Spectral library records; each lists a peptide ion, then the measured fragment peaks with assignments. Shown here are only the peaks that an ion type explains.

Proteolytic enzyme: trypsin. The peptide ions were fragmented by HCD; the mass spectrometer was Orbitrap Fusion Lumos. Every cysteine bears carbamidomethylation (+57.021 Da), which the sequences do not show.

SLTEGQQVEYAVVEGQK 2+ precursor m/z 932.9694
173.128; 83 [a2]
201.122; 87 [b2]
258.144; 41 [y2-NH3]
284.159; 58 [b3-H2O]
332.192; 52 [y3]
413.202; 41 [b4-H2O]
461.234; 64 [y4]
560.302; 84 [y5]
659.369; 40 [y6]
893.469; 67 [y8]
1022.510; 100 [y9]
1121.579; 53 [y10]
1249.632; 38 [y11]
Probability: 99%

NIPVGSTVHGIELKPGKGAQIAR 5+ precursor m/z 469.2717
157.097; 7 [int VG]
161.092; 8 [int ST-CO]
169.134; 57 [int PV-CO]
175.119; 16 [y1]
183.113; 17 [int TV-H2O]
189.087; 13 [int ST]
197.129; 12 [int PV]
200.139; 100 [a2]
201.124; 7 [int TV]
228.134; 13 [b2]
449.267; 37 [y9 2+]
513.311; 6 [y10 2+]
525.643; 7 [y15 3+]
525.976; 10 [y15 3+ iso1]
615.357; 21 [y6]
640.365; 22 [y19 3+]
673.388; 14 [y20 3+]
719.430; 18 [y14 2+]
787.958; 11 [y15 2+]
800.472; 9 [y8]
897.525; 37 [y9]
Probability: 99%

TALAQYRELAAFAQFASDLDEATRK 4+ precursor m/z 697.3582
173.092; 100 [b2]
286.176; 23 [b3]
347.171; 21 [int FAQ]
475.299; 20 [y4]
604.341; 33 [y5]
626.813; 19 [y11 2+]
682.331; 20 [y12-NH3 2+]
690.841; 15 [y12 2+]
719.368; 34 [y6]
726.360; 15 [y13 2+]
947.480; 24 [y8]
1034.511; 70 [y9]
1105.547; 63 [y10]
1252.618; 52 [y11]
Probability: 99%

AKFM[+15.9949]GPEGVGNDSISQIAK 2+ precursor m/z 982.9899
200.138; 24 [b2]
218.149; 26 [y2]
284.123; 12 [int GPE]
329.192; 100 [b3-H2O]
331.233; 15 [y3]
347.206; 10 [b3]
430.243; 16 [b4-CH4SO]
459.291; 11 [y4]
546.322; 26 [y5]
746.437; 14 [y7]
933.447; 12 [b9]
950.987; 17 [precursor-CH4SO 2+]
1032.527; 41 [y10]
1131.593; 9 [y11]
1188.614; 22 [y12]
1414.709; 16 [y14]
1471.726; 26 [y15]
1472.731; 29 [y15 iso1]
Probability: 99%